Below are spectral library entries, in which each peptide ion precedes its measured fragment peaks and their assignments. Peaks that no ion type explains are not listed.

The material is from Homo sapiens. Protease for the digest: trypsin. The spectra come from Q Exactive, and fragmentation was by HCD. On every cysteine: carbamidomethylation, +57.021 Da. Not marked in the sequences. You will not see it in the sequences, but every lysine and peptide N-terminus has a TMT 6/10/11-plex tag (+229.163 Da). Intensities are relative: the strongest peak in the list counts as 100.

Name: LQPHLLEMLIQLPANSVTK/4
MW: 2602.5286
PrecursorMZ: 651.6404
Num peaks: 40
141.102 7 int(PA-CO)
169.097 9 int(PA)
202.082 2 int(NS)
214.155 1 int(IQ-CO)
227.175 2 int(LL)
230.170 17 tag ion
242.150 3 int(IQ)
243.134 1 int(LE)
261.090 1 int(EM)
283.140 7 int(PAN)
343.255 1 b1
353.216 30 b4++
370.173 5 int(PANS)
374.176 3 int(LEM)
376.276 21 y1
409.758 25 b5++
459.312 1 y2-H2O
464.770 1 y7-NH3++
466.300 18 b6++
471.313 11 b2
473.282 1 y7++
477.324 48 y2
530.822 100 b7++
576.392 13 y3
596.342 66 b8++
663.425 12 y4
705.425 9 b4
709.428 1 b10++
760.440 3 y5-NH3
773.456 4 b11++
777.467 10 y5
818.509 6 b5
848.504 4 y6
927.546 3 y7-H2O
928.537 4 y7-NH3
931.595 2 b6
945.559 10 y7
1060.642 2 b7
1191.680 1 b8
1304.760 3 b9
Match confidence: 0.99

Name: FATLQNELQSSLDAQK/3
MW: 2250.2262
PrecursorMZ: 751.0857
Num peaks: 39
120.081 10 imm. F
173.128 7 int(SL-CO)
198.088 10 int(QS-H2O)
201.124 7 int(SL)
216.098 16 int(QS)
226.082 27 int(NE-H2O)
230.170 100 tag ion
242.150 16 int(LQ)
243.109 13 int(QN)
244.093 30 int(NE)
349.244 6 a1
372.152 6 int(QNE)
376.276 88 y1
377.239 20 b1
448.276 33 b2
487.307 16 y2-NH3
504.335 45 y2
521.331 7 a3
531.313 24 b3-H2O
549.324 85 b3
575.372 81 y3
634.414 9 a4
644.397 13 b4-H2O
662.408 79 b4
690.398 71 y4
762.473 10 a5
790.467 85 b5
803.484 22 y5
890.517 18 y6
904.509 33 b6
959.544 8 y7-H2O
977.547 32 y7
1005.555 15 a7
1016.522 6 b7-NH3
1033.552 65 b7
1088.581 8 y8-NH3
1105.603 8 y8
1118.642 6 a8
1146.634 17 b8
Match confidence: 0.99